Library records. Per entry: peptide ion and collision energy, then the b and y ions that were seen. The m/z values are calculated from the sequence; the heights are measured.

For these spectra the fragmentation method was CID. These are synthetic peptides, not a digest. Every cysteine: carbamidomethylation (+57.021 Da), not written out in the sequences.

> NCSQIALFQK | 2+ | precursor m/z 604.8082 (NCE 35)
275.081/38 <b2>
275.171/38 <y2>
360.226/1 <y6 2+>
362.113/5 <b3>
422.240/55 <y3>
424.255/1 <y7 2+>
467.771/1 <y8 2+>
490.171/14 <b4>
535.324/38 <y4>
547.787/17 <y9 2+>
674.293/15 <b6>
719.445/31 <y6>
787.377/24 <b7>
847.504/21 <y7>
934.445/100 <b8>
934.536/100 <y8>
1062.504/10 <b9>
1094.566/1 <y9>

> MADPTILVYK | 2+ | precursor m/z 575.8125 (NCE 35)
203.085/17 <b2>
310.176/9 <y2>
318.112/41 <b3>
318.210/41 <y5 2+>
409.245/8 <y3>
415.165/1 <b4>
417.260/7 <y7 2+>
474.774/27 <y8 2+>
510.292/1 <y9 2+>
516.212/2 <b5>
522.329/10 <y4>
629.296/7 <b6>
635.413/3 <y5>
736.460/4 <y6>
742.380/5 <b7>
833.513/99 <y7>
841.449/11 <b8>
948.540/100 <y8>
1004.512/3 <b9>
1019.577/28 <y9>

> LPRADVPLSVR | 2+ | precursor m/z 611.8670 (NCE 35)
175.119/3 <y1>
211.144/2 <b2>
274.187/2 <y2>
277.158/1 <b5 2+>
286.182/1 <y5 2+>
361.219/3 <y3>
367.245/5 <b3>
375.219/2 <b7 2+>
393.229/1 <y7 2+>
428.748/1 <y8 2+>
431.761/1 <b8 2+>
438.282/1 <b4>
474.303/1 <y4>
475.277/2 <b9 2+>
506.799/24 <y9 2+>
524.811/1 <b10 2+>
553.309/90 <b5>
555.325/15 <y10 2+>
571.356/25 <y5>
652.378/20 <b6>
670.425/100 <y6>
749.430/2 <b7>
785.452/9 <y7>
856.489/22 <y8>
862.515/13 <b8>
949.547/8 <b9>
1012.590/1 <y9>
1048.615/13 <b10>
1109.643/1 <y10>

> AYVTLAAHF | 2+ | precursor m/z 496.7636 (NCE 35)
166.086/25 <y1>
223.113/3 <y4 2+>
235.108/68 <b2>
303.145/19 <y2>
330.179/2 <y6 2+>
334.176/46 <b3>
374.182/30 <y3>
379.713/17 <y7 2+>
414.224/35 <b8 2+>
435.224/19 <b4>
445.219/70 <y4>
461.245/7 <y8 2+>
548.308/36 <b5>
558.303/25 <y5>
619.345/19 <b6>
659.351/100 <y6>
690.382/15 <b7>
758.420/100 <y7>
827.441/50 <b8>
921.483/1 <y8>

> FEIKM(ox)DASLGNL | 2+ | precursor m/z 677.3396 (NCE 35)
246.145/13 <y2>
277.118/39 <b2>
303.166/24 <y3>
390.202/18 <b3>
416.250/24 <y4>
426.202/1 <b7 2+>
469.718/4 <b8 2+>
482.742/1 <y9 2+>
503.282/38 <y5>
518.297/5 <b4>
526.260/17 <b9 2+>
539.284/23 <y10 2+>
554.771/20 <b10 2+>
574.320/11 <y6>
603.805/14 <y11 2+>
611.792/100 <b11 2+>
665.333/6 <b5>
689.346/2 <y7>
780.360/18 <b6>
836.382/12 <y8>
851.397/73 <b7>
938.429/54 <b8>
964.477/34 <y9>
1051.513/94 <b9>
1077.561/33 <y10>
1108.534/32 <b10>
1206.604/3 <y11>
1222.577/3 <b11>

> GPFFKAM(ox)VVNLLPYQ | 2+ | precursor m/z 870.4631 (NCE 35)
302.150/1 <b3>
310.140/3 <y2>
398.197/1 <b7 2+>
407.193/44 <y3>
447.731/1 <b8 2+>
449.218/3 <b4>
497.265/1 <b9 2+>
520.277/7 <y4>
554.286/1 <b10 2+>
577.313/8 <b5>
610.828/3 <b11 2+>
633.361/2 <y5>
646.358/1 <y11 2+>
648.350/2 <b6>
667.370/4 <b12 2+>
747.404/5 <y6>
793.426/2 <y13 2+>
795.386/4 <b7>
797.429/16 <b14 2+>
841.952/13 <y14 2+>
846.472/5 <y7>
894.454/3 <b8>
945.540/1 <y8>
993.523/8 <b9>
1092.576/1 <y9>
1107.566/3 <b10>
1163.613/10 <y10>
1220.650/10 <b11>
1291.708/9 <y11>
1333.734/100 <b12>
1430.786/1 <b13>
1438.776/1 <y12>
1593.850/3 <b14>

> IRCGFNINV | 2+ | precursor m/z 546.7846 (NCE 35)
232.129/18 <y2>
244.126/1 <b4 2+>
270.192/5 <b2>
345.213/3 <y3>
374.682/2 <b6 2+>
430.223/2 <b3>
431.224/9 <b7 2+>
459.256/4 <y4>
488.245/100 <b8 2+>
490.243/1 <y8 2+>
606.325/1 <y5>
634.313/7 <b5>
663.346/1 <y6>
748.356/10 <b6>
823.377/7 <y7>
861.440/49 <b7>
975.483/3 <b8>
979.478/1 <y8>

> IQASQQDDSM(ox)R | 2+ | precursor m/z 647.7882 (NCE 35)
242.150/30 <b2>
313.187/15 <b3>
320.124/1 <y5 2+>
322.154/2 <y2>
384.153/1 <y6 2+>
400.219/4 <b4>
409.186/13 <y3>
448.182/2 <y7 2+>
491.698/1 <y8 2+>
524.213/13 <y4>
527.217/7 <y9 2+>
528.278/7 <b5>
591.246/16 <y10 2+>
639.240/60 <y5>
656.336/2 <b6>
767.299/26 <y6>
771.363/7 <b7>
886.390/8 <b8>
895.357/15 <y7>
973.422/1 <b9>
982.389/39 <y8>
1053.427/100 <y9>
1120.458/2 <b10>
1181.485/1 <y10>

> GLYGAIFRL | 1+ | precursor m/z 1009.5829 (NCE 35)
288.203/1 <y2>
334.176/1 <b3>
391.198/2 <b4>
435.271/9 <y3>
462.235/34 <b5>
548.355/3 <y4>
575.319/23 <b6>
619.393/7 <y5>
676.414/11 <y6>
722.387/12 <b7>
839.477/11 <y7>
878.488/100 <b8>
952.561/3 <y8>

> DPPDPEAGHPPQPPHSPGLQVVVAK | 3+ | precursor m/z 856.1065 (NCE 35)
258.181/1 <y5 2+>
310.140/9 <b3>
317.218/4 <y3>
322.211/1 <y6 2+>
407.263/4 <y8 2+>
416.287/4 <y4>
425.167/17 <b4>
455.790/2 <y9 2+>
499.306/1 <y10 2+>
507.220/1 <b10 2+>
515.355/1 <y5>
522.219/1 <b5>
555.746/1 <b11 2+>
567.835/6 <y11 2+>
619.775/3 <b12 2+>
643.414/1 <y6>
651.262/3 <b6>
664.888/100 <y13 2+>
668.302/5 <b13 2+>
716.828/4 <b14 2+>
722.299/8 <b7>
728.917/2 <y14 2+>
756.498/2 <y7>
777.444/3 <y15 2+>
785.358/2 <b15 2+>
813.519/3 <y8>
905.911/2 <b18 2+>
910.572/30 <y9>
916.380/39 <b9>
962.453/1 <b19 2+>
997.604/14 <y10>
1013.432/3 <b10>
1023.050/1 <y20 2+>
1026.482/6 <b20 2+>
1110.485/1 <b11>
1134.663/4 <y11>
1231.716/6 <y12>
1238.544/17 <b12>
1328.769/12 <y13>
1335.596/1 <b13>
1456.827/1 <y14>
1553.880/1 <y15>
1650.933/3 <y16>
1656.740/1 <b16>

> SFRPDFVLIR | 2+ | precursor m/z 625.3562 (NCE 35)
175.119/1 <y1>
235.108/3 <b2>
288.203/2 <y2>
302.148/1 <b5 2+>
324.216/1 <y5 2+>
375.682/1 <b6 2+>
391.209/23 <b3>
401.287/4 <y3>
425.216/2 <b7 2+>
430.255/3 <y7 2+>
481.758/4 <b8 2+>
488.262/1 <b4>
500.355/16 <y4>
508.306/6 <y8 2+>
538.300/1 <b9 2+>
581.840/4 <y9 2+>
603.289/94 <b5>
647.424/100 <y5>
750.357/7 <b6>
762.451/4 <y6>
849.425/20 <b7>
859.504/100 <y7>
962.509/34 <b8>
1015.605/1 <y8>
1075.594/33 <b9>

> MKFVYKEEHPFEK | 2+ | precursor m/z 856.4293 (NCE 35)
260.143/4 <b2>
276.155/4 <y2>
393.693/1 <y6 2+>
399.223/1 <b6 2+>
407.211/17 <b3>
423.224/12 <y3>
458.214/1 <y7 2+>
506.280/23 <b4>
520.277/81 <y4>
522.261/6 <y8 2+>
528.265/1 <b8 2+>
596.795/2 <b9 2+>
603.793/6 <y9 2+>
645.321/2 <b10 2+>
653.327/8 <y10 2+>
657.336/29 <y5>
669.343/24 <b5>
718.855/15 <b11 2+>
726.862/81 <y11 2+>
783.376/99 <b12 2+>
786.378/22 <y6>
790.909/14 <y12 2+>
797.438/21 <b6>
915.421/45 <y7>
926.480/14 <b7>
1043.516/46 <y8>
1055.523/38 <b8>
1192.582/100 <b9>
1206.579/70 <y9>
1289.635/5 <b10>
1305.647/27 <y10>
1436.703/8 <b11>
1452.716/21 <y11>
1565.746/3 <b12>
1580.811/1 <y12>

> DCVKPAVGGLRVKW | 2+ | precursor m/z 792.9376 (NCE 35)
276.065/6 <b2>
333.192/1 <y2>
375.133/5 <b3>
385.697/1 <b7 2+>
408.248/1 <y7 2+>
414.208/1 <b8 2+>
432.261/1 <y3>
457.782/1 <y8 2+>
493.301/1 <y9 2+>
499.260/1 <b10 2+>
503.228/1 <b4>
541.827/2 <y10 2+>
577.311/1 <b11 2+>
588.362/3 <y4>
600.281/1 <b5>
605.875/10 <y11 2+>
626.845/2 <b12 2+>
655.409/4 <y12 2+>
671.318/1 <b6>
690.893/49 <b13 2+>
701.446/1 <y5>
735.424/33 <y13 2+>
758.467/2 <y6>
770.387/7 <b7>
815.489/15 <y7>
827.408/1 <b8>
884.429/1 <b9>
914.557/5 <y8>
985.594/4 <y9>
997.514/7 <b10>
1082.647/100 <y10>
1153.615/2 <b11>
1210.742/7 <y11>
1252.683/2 <b12>
1309.810/1 <y12>
1380.778/1 <b13>

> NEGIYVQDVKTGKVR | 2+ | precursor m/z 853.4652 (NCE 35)
244.093/3 <b2>
274.187/2 <y2>
301.114/18 <b3>
394.261/1 <y7 2+>
402.282/3 <y3>
414.198/8 <b4>
451.775/1 <y8 2+>
459.304/12 <y4>
560.352/36 <y5>
565.338/6 <y10 2+>
577.262/6 <b5>
624.317/1 <b11 2+>
646.870/47 <y11 2+>
652.828/1 <b12 2+>
676.330/10 <b6>
688.446/34 <y6>
703.412/14 <y12 2+>
731.922/100 <y13 2+>
766.409/2 <b14 2+>
787.515/81 <y7>
796.444/14 <y14 2+>
804.389/5 <b7>
902.542/45 <y8>
919.416/17 <b8>
1018.484/5 <b9>
1030.600/77 <y9>
1129.669/57 <y10>
1146.579/3 <b10>
1247.627/5 <b11>
1292.732/67 <y11>
1304.648/1 <b12>
1405.816/2 <y12>
1432.743/4 <b13>
1462.838/5 <y13>
1531.812/5 <b14>